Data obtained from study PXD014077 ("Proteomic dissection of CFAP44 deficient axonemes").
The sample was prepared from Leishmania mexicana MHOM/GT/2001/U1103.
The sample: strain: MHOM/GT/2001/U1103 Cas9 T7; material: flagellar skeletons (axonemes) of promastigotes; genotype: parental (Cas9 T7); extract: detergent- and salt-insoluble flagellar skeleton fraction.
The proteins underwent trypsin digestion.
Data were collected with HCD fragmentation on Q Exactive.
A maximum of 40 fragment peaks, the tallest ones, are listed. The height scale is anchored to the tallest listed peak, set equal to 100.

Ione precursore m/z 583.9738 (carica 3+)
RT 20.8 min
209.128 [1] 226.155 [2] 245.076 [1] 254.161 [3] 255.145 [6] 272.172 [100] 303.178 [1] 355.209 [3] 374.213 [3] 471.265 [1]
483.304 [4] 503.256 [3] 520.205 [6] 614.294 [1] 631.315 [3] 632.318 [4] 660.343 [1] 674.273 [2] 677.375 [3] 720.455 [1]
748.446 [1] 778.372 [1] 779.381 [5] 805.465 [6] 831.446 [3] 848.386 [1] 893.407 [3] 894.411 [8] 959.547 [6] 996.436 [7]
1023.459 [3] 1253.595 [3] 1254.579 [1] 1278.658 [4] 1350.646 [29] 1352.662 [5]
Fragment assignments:
y2 +PR	272.172
y8	848.386
b2 +KP	226.155
b4 +TR	483.304
b7 +PPA	748.446
b8 +G	805.465
b10 +PG	959.547
y2-H2O	254.161
y2-NH3	255.145
b2-NH3	209.128
b10-H2O++	471.265
a7	720.455
int PTR	355.209
int PGSYD	520.205
First choice: KPTRPPAGPGPGSYDPR - 90%
Modifications: none
Monoisotopic mass: 1748.8958 Da
Precursor mass error: +2.1 ppm
Order not shown by the fragments: K1-P2, T3-R4, P5-A7, P11-D15, P16-R17
Looks chimeric with: AAEDFQEAQR, charge 2, m/z 582.77; its peaks: y2 303.178, y3 374.213, y4 503.256, y5 631.315, y7 893.407